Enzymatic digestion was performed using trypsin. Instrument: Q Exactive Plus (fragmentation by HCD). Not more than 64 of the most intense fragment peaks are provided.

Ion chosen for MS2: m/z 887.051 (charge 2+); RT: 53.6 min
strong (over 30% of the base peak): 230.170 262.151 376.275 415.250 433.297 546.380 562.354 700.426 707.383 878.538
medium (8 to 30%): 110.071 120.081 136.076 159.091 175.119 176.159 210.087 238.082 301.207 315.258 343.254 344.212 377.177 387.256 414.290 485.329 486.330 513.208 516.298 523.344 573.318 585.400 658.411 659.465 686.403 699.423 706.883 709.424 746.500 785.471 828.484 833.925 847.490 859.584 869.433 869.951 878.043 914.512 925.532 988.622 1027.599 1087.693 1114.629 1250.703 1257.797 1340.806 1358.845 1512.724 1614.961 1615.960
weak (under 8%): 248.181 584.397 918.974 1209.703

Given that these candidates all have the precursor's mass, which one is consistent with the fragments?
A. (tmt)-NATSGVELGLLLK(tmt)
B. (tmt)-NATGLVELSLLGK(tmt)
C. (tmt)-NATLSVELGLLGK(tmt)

The answer is B.

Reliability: 99%
Peak labels: 230.170 -> tag ion; 344.212 -> b1; 376.275 -> y1; 387.256 -> a2; 415.250 -> b2; 433.297 -> y2; 516.298 -> b3; 546.380 -> y3; 573.318 -> b4; 658.411 -> a5; 659.465 -> y4; 686.403 -> b5; 746.500 -> y5; 785.471 -> b6; 859.584 -> y6; 878.043 -> p-H2O++; 878.538 -> p-NH3++; 914.512 -> b7; 988.622 -> y7; 1027.599 -> b8; 1087.693 -> y8; 1114.629 -> b9; 1209.703 -> b10-H2O; 1257.797 -> y10; 1340.806 -> b11; 1358.845 -> y11